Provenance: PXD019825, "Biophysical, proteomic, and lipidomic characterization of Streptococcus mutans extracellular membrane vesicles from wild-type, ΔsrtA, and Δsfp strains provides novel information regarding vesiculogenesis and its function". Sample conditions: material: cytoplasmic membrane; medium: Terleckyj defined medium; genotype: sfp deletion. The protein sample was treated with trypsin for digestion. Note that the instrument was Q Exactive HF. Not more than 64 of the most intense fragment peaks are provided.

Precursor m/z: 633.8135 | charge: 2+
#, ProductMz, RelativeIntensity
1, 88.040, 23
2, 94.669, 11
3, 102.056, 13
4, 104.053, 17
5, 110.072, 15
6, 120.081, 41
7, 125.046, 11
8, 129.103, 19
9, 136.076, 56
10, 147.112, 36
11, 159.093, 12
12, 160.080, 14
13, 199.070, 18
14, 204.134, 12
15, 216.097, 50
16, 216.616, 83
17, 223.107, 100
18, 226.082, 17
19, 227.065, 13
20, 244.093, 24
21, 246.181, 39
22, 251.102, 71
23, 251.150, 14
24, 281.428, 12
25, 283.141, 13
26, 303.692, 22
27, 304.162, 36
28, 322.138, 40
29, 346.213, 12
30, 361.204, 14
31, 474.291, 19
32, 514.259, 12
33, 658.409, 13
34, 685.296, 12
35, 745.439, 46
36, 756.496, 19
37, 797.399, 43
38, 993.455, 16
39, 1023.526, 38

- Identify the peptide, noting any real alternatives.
  NEDYSALLDVK (near certain, 99%)

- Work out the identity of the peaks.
  88.040  immonium D
102.056  immonium E
129.103  y1-H2O+
136.076  immonium Y
147.112  y1+
216.097  a2+
226.082  b2-H2O+
227.065  b2-NH3+
244.093  b2+
246.181  y2+
322.138  internal-YSA
361.204  y3+
474.291  y4+
658.409  y6+
745.439  y7+
1023.526  y9+

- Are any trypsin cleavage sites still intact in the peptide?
  No missed cleavages.

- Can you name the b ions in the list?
  b2.

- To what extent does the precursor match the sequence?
  Error in ppm: -1.2 (calculated m/z 633.8142).